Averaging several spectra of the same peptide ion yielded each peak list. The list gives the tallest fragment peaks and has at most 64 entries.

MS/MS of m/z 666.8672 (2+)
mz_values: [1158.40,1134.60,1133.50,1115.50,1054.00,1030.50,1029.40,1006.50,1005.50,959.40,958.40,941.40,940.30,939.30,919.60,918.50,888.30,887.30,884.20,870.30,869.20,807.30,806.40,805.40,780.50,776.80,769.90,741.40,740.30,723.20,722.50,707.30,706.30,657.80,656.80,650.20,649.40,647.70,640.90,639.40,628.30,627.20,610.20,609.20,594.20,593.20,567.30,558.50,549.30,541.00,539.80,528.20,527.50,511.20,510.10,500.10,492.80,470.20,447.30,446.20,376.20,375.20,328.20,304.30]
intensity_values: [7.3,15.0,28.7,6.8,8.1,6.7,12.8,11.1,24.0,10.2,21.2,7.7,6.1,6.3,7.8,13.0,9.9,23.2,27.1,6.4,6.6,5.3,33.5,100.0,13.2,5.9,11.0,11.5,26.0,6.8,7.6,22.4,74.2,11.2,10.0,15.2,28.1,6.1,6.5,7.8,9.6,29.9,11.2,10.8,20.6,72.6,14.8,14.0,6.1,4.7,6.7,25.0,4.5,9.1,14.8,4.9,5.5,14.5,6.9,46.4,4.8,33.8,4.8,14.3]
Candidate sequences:
1. AQQSLVLFAAER, almost certain, 99%
Modifications: none; Molecular formula: C59H97N17O18; Monoisotopic mass: 1331.7197 Da; Explained intensity: 75%; Protein match: ATP synthase subunit alpha (atpA, P0ABB0); Residues the ladder does not order: A1-Q2
Matched peaks: 328.20 -> b3; 375.20 -> y3; 376.20 -> y3+i; 446.20 -> y4; 447.30 -> y4+i; 510.10 -> b5-18; 528.20 -> b5; 567.30 -> y10^2; 593.20 -> y5; 594.20 -> y5+i; 609.20 -> b6-18; 610.20 -> b6-17; 627.20 -> b6; 628.30 -> b6+i; 657.80 -> prec-18^2; 706.30 -> y6; 707.30 -> y6+i; 740.30 -> b7; 741.40 -> b7+i; 805.40 -> y7; 806.40 -> y7+i; 887.30 -> b8; 888.30 -> b8+i; 918.50 -> y8; 919.60 -> y8+i; 941.40 -> b9-17; 958.40 -> b9; 959.40 -> b9+i; 1005.50 -> y9; 1006.50 -> y9+i; 1029.40 -> b10; 1030.50 -> b10+i; 1115.50 -> y10-18; 1133.50 -> y10; 1134.60 -> y10+i; 1158.40 -> b11

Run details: This sample is of Escherichia coli origin. Fragmented using CID. MS2 resolution: low (0.5 m/z tolerance).